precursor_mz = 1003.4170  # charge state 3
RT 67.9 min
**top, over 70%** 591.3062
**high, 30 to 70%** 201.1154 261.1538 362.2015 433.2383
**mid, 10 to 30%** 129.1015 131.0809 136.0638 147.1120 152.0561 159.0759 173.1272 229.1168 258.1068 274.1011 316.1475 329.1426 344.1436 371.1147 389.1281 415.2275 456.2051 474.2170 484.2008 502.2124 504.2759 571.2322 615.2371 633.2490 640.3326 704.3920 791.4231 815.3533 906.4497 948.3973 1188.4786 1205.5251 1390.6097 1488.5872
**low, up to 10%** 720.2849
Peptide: SADDLMSIDLAEQMANDS[Phospho]DDSISAATNK
Chance of being right: 99%
Mods: phosphorylation on S18; Formula: C116H191N32O55PS2; Share of listed intensity explained: 85%; Cleavages seen: 18 of 27; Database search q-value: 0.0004; Protein match: Double-strand break repair protein MRE11 (MRE11, P49959); Residues: 541-568; Taxon: Homo sapiens; Neutral mass: 3007.229 Da; Cleavage: one end was not made by the enzyme; Residues whose order the peaks leave open: S1-A2, I8-D9, L10-M14, A15-D17, S18-D19
Fragment assignments: 129.1015 y_1-H2O, 131.0809 y_2(2+), 147.1120 y_1, 159.0759 b_2, 229.1168 int DL, 258.1068 int EQ, 261.1538 y_2, 274.1011 b_3, 316.1475 int SID, 329.1426 int AEQ, 344.1436 int DDL, 362.2015 y_3, 371.1147 b_4-H2O, 389.1281 b_4, 415.2275 y_4-H2O, 433.2383 y_4, 474.2170 a_5, 484.2008 b_5-H2O, 502.2124 b_5, 504.2759 y_5, 591.3062 y_6, 615.2371 b_6-H2O, 633.2490 b_6, 704.3920 y_7, 720.2849 b_7, 791.4231 y_8, 815.3533 b_8-H2O, 906.4497 y_9, 948.3973 b_9, 1188.4786 y_11, 1205.5251 y_12-H3PO4, 1390.6097 y_14-H3PO4, 1488.5872 y_14

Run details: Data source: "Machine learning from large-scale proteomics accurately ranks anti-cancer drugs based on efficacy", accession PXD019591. Organism(s): Homo sapiens. Sample conditions: material: cancer cell line. Digestion enzyme: trypsin. Instrument of acquisition: Q Exactive Plus.